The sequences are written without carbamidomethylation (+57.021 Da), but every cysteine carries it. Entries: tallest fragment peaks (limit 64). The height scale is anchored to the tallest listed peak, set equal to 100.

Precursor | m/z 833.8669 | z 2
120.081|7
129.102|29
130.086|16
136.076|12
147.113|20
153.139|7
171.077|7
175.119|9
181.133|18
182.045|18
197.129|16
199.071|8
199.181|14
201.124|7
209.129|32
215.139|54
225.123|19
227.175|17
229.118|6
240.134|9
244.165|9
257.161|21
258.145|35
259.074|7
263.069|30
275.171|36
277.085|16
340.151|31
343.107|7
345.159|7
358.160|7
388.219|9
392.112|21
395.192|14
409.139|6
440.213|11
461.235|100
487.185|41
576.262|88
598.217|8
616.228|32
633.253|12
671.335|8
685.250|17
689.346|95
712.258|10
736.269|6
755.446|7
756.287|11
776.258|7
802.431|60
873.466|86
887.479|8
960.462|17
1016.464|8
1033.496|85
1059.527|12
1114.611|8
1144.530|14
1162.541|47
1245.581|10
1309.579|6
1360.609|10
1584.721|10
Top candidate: ELDM[+15.9949]ECALLDGEQK
How sure: 0.99
Modified residues: oxidation on M4
Matched intensity: 77%
Cleavages seen: 10 of 13
Annotation:
120.081|7 [n/a]
129.102|29 [y1-H2O]
130.086|16 [y1-NH3]
136.076|12 [n/a]
147.113|20 [y1]
153.139|7 [n/a]
171.077|7 [n/a]
175.119|9 [n/a]
181.133|18 [n/a]
182.045|18 [n/a]
197.129|16 [n/a]
199.071|8 [n/a]
199.181|14 [internal LL-CO]
201.124|7 [internal LD-CO]
209.129|32 [n/a]
215.139|54 [a2]
225.123|19 [b2-H2O]
227.175|17 [internal LL]
229.118|6 [internal LD]
240.134|9 [n/a]
244.165|9 [n/a]
257.161|21 [y2-H2O]
258.145|35 [y2-NH3]
259.074|7 [internal M[+15.9949]E-H2O]
263.069|30 [internal DM[+15.9949]]
275.171|36 [y2]
277.085|16 [internal M[+15.9949]E]
340.151|31 [b3-H2O]
343.107|7 [n/a]
345.159|7 [internal CAL]
358.160|7 [b3]
388.219|9 [n/a]
392.112|21 [internal DM[+15.9949]E]
395.192|14 [n/a]
409.139|6 [n/a]
440.213|11 [n/a]
461.235|100 [y4]
487.185|41 [b4-H2O]
576.262|88 [y5]
598.217|8 [n/a]
616.228|32 [b5-H2O]
633.253|12 [n/a]
671.335|8 [y6-H2O]
685.250|17 [n/a]
689.346|95 [y6]
712.258|10 [n/a]
736.269|6 [n/a]
755.446|7 [n/a]
756.287|11 [n/a]
776.258|7 [b6-H2O]
802.431|60 [y7]
873.466|86 [y8]
887.479|8 [n/a]
960.462|17 [n/a]
1016.464|8 [y9-NH3]
1033.496|85 [y9]
1059.527|12 [n/a]
1114.611|8 [n/a]
1144.530|14 [y10-H2O]
1162.541|47 [y10]
1245.581|10 [y11-CH4SO]
1309.579|6 [y11]
1360.609|10 [y12-CH4SO]
1584.721|10 [n/a]

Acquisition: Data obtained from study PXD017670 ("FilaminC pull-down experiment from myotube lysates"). Species listed for the study: Homo sapiens and Mus musculus. Pull-down study testing whether FILIP1 and other myotube proteins bind differently to two filamin C (FLNc) fragments. His-tagged FLNc domains 1-3 and domains 18-21 on Ni-NTA beads were used as bait in lysates of differentiated mouse C2 myotubes, with empty beads as control; one gel band per lane was analysed. C2 myotube lysate incubated with Ni-NTA beads carrying His-tagged FLNc d1-3 or d18-21; elution in Laemmli buffer, SDS-PAGE, one band per lane, in-gel tryptic digest; nano-LC (µPAC C18, 1 h gradient) on Q Exactive Plus, HCD. Conditions of this sample: strain: C2 myotubes; material: myotube lysate pull-down eluate (gel band). The proteins had been digested by trypsin. Processing: isotope clusters collapsed and converted to charge 1; other peaks left as measured.